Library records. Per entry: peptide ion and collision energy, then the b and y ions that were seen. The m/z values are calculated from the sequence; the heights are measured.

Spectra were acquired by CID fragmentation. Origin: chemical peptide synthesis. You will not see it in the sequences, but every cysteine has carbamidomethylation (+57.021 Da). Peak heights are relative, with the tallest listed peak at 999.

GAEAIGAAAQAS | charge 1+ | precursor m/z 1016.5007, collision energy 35
442.23	20	b5
570.29	40	b7
575.28	30	y7
641.33	110	b8
688.36	20	y8
712.36	190	b9
759.40	20	y9
840.42	230	b10
888.44	20	y10
911.46	999	b11

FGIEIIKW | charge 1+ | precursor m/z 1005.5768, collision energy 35
318.18	50	b3
333.19	90	y2
446.28	160	y3
447.22	460	b4
559.36	70	y4
560.31	999	b5
673.39	899	b6
688.40	90	y5
801.49	410	y6

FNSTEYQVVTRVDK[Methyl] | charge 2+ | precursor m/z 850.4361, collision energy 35
262.12	90	b2
276.16	60	y2
349.15	20	b3
375.22	110	y3
415.76	20	y7^2
479.79	30	y8^2
531.32	80	y4
561.32	220	y9^2
579.24	50	b5
625.84	160	y10^2
632.37	250	y5
663.33	40	b11^2
676.36	280	y11^2
712.86	120	b12^2
719.88	719	y12^2
731.44	549	y6
742.30	80	b6
770.38	50	b13^2
776.90	410	y13^2
830.51	360	y7
870.36	40	b7
958.57	400	y8
969.43	60	b8
1068.50	40	b9
1121.63	709	y9
1250.67	310	y10
1325.65	200	b11
1351.72	120	y11
1424.72	200	b12
1438.75	130	y12
1539.74	999	b13

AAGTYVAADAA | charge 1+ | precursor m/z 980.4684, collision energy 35
418.19	10	y5
464.21	30	b5
517.26	80	y6
563.28	120	b6
634.32	210	b7
680.33	40	y7
705.36	180	b8
820.38	599	b9
838.39	40	y9
891.42	999	b10

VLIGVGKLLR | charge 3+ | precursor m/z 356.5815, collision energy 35
213.16	120	b2
371.75	60	y7^2
428.29	999	y8^2
484.83	160	y9^2